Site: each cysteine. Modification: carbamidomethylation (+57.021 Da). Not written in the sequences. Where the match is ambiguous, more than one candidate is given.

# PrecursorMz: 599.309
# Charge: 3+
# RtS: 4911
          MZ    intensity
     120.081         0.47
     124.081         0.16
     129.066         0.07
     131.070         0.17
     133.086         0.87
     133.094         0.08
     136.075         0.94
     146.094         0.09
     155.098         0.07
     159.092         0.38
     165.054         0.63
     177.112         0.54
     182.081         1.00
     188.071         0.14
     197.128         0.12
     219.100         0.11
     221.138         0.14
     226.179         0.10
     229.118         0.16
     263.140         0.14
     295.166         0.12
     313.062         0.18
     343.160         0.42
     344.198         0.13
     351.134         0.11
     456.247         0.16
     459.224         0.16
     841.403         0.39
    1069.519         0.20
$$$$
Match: LDNLQQEIDFLTALY (near certain, 99%)
Modified residues: none
Monoisotopic mass: 1794.9040 Da
Bonds covered: 7 of 14
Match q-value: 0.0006
Protein: Keratin, type II cytoskeletal 1 (KRT1, P04264)
Species: Homo sapiens
Neutral mass: 1794.905 Da
Cleavage: one end was not made by the enzyme
Stretches of unproven order: L1-D2, Q5-E7, I8-D9, F10-A13
Explained peaks: 182.081: y1; 136.075: imm Y; 120.081: imm F; 343.160: b3; 841.403: b7; 1069.519: b9; 456.247: b4; 229.118: b2; 295.166: y2

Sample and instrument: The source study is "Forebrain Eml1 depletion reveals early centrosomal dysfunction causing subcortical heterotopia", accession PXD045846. Derived from Mus musculus. Proteins were subjected to digestion with trypsin. The peptide ions were fragmented by HCD; the mass spectrometer was Q Exactive.